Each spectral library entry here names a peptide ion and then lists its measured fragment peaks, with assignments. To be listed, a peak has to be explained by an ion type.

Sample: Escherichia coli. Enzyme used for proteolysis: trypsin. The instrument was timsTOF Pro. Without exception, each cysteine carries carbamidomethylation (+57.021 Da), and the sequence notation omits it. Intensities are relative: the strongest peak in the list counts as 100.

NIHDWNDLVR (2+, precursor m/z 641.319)
365.191,5 b3;
480.223,4 b4;
616.332,7 y5;
802.417,29 y6;
917.451,61 y7;
1054.492,100 y8;
1167.598,13 y9
Estimated probability: 99%